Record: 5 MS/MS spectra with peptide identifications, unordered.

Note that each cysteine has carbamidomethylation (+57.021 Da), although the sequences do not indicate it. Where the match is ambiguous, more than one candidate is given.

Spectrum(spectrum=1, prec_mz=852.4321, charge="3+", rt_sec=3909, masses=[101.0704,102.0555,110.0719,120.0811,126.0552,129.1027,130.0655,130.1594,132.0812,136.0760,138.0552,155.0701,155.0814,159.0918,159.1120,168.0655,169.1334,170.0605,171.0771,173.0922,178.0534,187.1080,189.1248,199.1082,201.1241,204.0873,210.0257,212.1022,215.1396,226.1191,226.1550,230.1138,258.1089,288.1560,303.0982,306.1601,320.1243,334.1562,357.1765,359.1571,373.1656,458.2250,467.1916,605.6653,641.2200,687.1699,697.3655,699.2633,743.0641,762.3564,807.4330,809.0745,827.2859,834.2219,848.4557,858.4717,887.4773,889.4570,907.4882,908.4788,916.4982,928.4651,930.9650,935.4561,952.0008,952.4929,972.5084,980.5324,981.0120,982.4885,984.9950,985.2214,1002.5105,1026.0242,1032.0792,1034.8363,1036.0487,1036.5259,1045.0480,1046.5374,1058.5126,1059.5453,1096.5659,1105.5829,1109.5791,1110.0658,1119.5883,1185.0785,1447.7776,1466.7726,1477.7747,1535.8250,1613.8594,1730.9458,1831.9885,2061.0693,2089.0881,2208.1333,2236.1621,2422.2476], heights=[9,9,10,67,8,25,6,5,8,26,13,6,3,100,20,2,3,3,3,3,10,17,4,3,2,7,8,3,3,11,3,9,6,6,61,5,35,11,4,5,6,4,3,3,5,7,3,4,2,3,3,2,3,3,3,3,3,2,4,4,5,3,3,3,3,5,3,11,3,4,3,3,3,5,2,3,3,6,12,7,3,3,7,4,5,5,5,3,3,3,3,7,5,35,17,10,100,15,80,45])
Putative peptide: SVTSTFSKLREQLGPVTQEFWD [probable]
Fragment ions: 159.0918 is immonium W | 2089.0881 is b19+ | 2236.1621 is b20+ | 120.0811 is immonium F | 2422.2476 is b21+ | 1730.9458 is b16+ | 320.1243 is y2+ | 159.1120 is a2+ | 1831.9885 is b17+ | 187.1080 is b2+ | 1045.0480 is b19++ | 980.5324 is b18++ | 334.1562 is FW internal | 230.1138 is TQ internal | 101.0704 is immonium Q | 102.0555 is immonium E | 288.1560 is b3+ | 258.1089 is EQ internal | 1036.5259 is b19-NH3++ | 1613.8594 is b15-H2O+ | 1109.5791 is b20-H2O++ | 359.1571 is TQE internal | 306.1601 is FW-CO internal | 1110.0658 is b20-NH3++ | 916.4982 is b17++ | 907.4882 is b17-H2O++ | 458.2250 is b5-H2O+ | 357.1765 is b4-H2O+ | 1185.0785 is y20++ | 467.1916 is y3+ | 807.4330 is b15-H2O++ | 212.1022 is TQ-H2O internal | 1036.0487 is b19-H2O++ | 155.0814 is GP internal | 201.1241 is VT internal

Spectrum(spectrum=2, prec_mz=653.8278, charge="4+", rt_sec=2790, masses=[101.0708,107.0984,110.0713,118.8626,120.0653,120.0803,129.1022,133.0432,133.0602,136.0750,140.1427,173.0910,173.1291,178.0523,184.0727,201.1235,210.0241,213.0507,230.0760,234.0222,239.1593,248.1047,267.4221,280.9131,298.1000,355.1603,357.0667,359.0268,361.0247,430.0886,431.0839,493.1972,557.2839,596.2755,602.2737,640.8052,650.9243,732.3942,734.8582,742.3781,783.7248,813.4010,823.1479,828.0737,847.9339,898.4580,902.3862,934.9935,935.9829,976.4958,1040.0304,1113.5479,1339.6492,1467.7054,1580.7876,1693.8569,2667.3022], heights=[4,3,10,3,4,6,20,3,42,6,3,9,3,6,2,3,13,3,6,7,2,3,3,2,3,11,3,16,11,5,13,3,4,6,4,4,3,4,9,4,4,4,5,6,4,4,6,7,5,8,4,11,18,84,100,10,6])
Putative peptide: NGPYRQLFHPEQLITGKEDAANN [probable]
Fragment ions: 1580.7876 is b13+ | 1467.7054 is b12+ | 133.0602 is y1+ | 1339.6492 is b11+ | 1113.5479 is b9+ | 355.1603 is PEQ internal | 110.0713 is immonium H | 976.4958 is b8+ | 902.3862 is y9-NH3+ | 120.0803 is immonium F | 230.0760 is y2-NH3+ | 136.0750 is immonium Y | 101.0708 is immonium Q | 557.2839 is b9++

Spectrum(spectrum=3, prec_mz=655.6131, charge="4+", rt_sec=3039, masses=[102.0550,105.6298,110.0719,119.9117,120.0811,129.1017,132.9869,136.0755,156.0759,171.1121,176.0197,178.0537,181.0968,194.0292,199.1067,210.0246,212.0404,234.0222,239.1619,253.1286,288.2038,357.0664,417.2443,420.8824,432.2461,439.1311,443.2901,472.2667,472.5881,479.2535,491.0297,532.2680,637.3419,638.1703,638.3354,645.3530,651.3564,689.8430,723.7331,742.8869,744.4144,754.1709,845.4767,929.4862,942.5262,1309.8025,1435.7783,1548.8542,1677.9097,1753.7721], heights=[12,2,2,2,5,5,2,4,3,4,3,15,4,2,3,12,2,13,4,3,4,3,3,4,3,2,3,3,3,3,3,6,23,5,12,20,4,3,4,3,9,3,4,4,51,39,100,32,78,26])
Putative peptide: TGAGKHVPRAVFVDLEPTVIDEIR [probable]
Fragment ions: 1435.7783 is b14+ | 1677.9097 is b16+ | 942.5262 is y8+ | 1548.8542 is b15+ | 645.3530 is y5+ | 102.0550 is immonium E | 744.4144 is y6+ | 532.2680 is y4+ | 120.0811 is immonium F | 288.2038 is y2+ | 845.4767 is y7+ | 651.3564 is b7+ | 929.4862 is b18-H2O++ | 181.0968 is PT-H2O internal | 171.1121 is AV internal | 199.1067 is PT internal | 417.2443 is y3+ | 110.0719 is immonium H

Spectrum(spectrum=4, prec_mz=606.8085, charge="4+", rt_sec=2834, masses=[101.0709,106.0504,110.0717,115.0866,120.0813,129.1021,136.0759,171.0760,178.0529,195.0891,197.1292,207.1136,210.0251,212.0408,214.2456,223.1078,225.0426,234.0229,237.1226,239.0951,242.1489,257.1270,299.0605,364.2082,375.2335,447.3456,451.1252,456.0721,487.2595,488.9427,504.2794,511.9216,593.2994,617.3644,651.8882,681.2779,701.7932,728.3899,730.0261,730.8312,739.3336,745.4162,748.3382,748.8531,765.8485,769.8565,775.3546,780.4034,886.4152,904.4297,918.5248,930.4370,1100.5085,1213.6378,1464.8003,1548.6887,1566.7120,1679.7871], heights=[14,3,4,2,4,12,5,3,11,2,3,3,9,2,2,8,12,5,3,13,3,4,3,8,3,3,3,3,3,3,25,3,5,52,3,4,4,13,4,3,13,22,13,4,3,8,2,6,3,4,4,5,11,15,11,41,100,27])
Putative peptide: EEHGIDLAGSDRGASALQLERIS [probable]
Fragment ions: 1566.7120 is b16+ | 617.3644 is y5+ | 1548.6887 is b16-H2O+ | 1679.7871 is b17+ | 504.2794 is y4+ | 745.4162 is y6+ | 101.0709 is immonium Q | 748.3382 is b15++ | 739.3336 is b15-H2O++ | 728.3899 is y6-NH3+ | 364.2082 is y6-H2O++ | 780.4034 is y15++ | 681.2779 is b6+ | 110.0717 is immonium H | 904.4297 is b18++ | 242.1489 is LQ internal | 375.2335 is y3+ | 106.0504 is y1+ | 775.3546 is b16-NH3++

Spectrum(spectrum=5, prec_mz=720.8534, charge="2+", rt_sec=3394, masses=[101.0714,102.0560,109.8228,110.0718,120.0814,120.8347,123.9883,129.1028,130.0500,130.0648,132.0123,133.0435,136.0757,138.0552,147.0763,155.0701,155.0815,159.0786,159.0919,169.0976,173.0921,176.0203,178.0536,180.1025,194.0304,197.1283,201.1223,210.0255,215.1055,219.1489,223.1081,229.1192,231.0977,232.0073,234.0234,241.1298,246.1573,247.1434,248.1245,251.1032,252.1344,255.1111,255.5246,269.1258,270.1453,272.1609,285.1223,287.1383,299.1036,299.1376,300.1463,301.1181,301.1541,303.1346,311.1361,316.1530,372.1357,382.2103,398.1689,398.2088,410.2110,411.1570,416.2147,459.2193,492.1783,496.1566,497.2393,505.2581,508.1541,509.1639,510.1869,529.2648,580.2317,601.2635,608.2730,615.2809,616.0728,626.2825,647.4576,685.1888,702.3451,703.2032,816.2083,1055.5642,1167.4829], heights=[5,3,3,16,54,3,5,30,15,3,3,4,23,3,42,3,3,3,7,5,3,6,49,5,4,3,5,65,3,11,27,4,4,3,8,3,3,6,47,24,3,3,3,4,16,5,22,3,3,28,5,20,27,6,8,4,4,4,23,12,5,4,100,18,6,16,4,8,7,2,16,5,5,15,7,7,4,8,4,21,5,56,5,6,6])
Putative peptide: SYFVELGTQPATQ [secure]
Fragment ions: 416.2147 is y4+ | 120.0814 is immonium F | 248.1245 is y2+ | 147.0763 is y1+ | 301.1541 is y3-H2O+ | 223.1081 is a2+ | 251.1032 is b2+ | 136.0757 is immonium Y | 398.1689 is b3+ | 270.1453 is PAT internal | 130.0500 is y1-NH3+ | 626.2825 is b5+ | 608.2730 is b5-H2O+ | 702.3451 is y7+ | 101.0714 is immonium Q | 272.1609 is LGT internal | 410.2110 is YFV internal | 497.2393 is b4+ | 231.0977 is y2-NH3+ | 252.1344 is PAT-H2O internal | 102.0560 is immonium E

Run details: Sample organism: Homo sapiens. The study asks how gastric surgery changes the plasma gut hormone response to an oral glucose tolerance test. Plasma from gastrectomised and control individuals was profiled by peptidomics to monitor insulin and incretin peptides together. Plasma (50 µL) precipitated with 80% acetonitrile (with bovine insulin internal standard), supernatant dried under nitrogen, Oasis HLB PRiME SPE cleanup, reconstituted in 0.1% formic acid; LC-MS on Q Exactive Plus. The workflow contained no protease digestion step.